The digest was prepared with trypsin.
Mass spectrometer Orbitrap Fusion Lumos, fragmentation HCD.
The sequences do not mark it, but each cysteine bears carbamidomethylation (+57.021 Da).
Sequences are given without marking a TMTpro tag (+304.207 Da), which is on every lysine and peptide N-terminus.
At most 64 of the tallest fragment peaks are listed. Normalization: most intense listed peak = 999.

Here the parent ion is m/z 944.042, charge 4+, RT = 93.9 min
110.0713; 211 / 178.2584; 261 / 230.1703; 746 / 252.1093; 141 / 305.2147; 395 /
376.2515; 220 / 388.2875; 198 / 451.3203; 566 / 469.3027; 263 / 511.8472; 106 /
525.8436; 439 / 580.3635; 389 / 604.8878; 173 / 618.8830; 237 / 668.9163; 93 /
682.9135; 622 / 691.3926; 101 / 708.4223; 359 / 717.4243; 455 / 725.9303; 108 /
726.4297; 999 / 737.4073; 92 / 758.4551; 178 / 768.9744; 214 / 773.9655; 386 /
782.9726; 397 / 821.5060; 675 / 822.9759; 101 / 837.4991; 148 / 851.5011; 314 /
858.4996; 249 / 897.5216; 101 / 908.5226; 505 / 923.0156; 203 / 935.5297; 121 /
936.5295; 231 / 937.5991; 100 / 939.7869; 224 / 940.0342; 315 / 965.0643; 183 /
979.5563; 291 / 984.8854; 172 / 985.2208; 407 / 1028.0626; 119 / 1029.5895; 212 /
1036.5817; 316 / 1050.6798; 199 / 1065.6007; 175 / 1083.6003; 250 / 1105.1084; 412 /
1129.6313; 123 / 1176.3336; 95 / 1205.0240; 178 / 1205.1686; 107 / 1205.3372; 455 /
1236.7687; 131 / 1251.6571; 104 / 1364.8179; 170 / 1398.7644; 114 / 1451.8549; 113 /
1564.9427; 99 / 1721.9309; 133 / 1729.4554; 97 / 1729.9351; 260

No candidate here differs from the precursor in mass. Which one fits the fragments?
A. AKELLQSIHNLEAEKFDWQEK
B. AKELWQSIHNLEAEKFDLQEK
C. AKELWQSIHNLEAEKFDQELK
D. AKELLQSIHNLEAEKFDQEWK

B, i.e. AKELWQSIHNLEAEKFDLQEK. How many b and y ions match? 8 for A, 35 for B, 33 for C and 6 for D.

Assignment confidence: 0.99
Fragment annotation:
imm(H)	110.07
internal-HN	252.11
cleaved tag	305.21
b1	376.25
y1	451.32
b3(2+)	469.30
b4(2+)	525.84
y2	580.36
b5(2+)	618.88
b6(2+)	682.91
y12(3+)	691.39
y3	708.42
b7-18(2+)	717.42
b7(2+)	726.43
y7(2+)	758.46
b8-18(2+)	773.97
b8(2+)	782.97
y4	821.51
y8(2+)	822.98
b9(2+)	851.50
y9(2+)	858.50
b15(3+)	897.52
b10(2+)	908.52
y10(2+)	923.02
y5	936.53
b3	937.60
p-17(4+)	939.79
p-17(4+) isotope	940.03
b11(2+)	965.06
y11(2+)	979.56
b17(3+)	984.89
b17(3+) isotope	985.22
y12-17(2+)	1028.06
b12(2+)	1029.59
y12(2+)	1036.58
b4	1050.68
y6-18	1065.60
y6	1083.60
y13(2+)	1105.11
b14(2+)	1129.63
y15(2+)	1205.17
b5	1236.77
b6	1364.82
b7	1451.85
b8	1564.94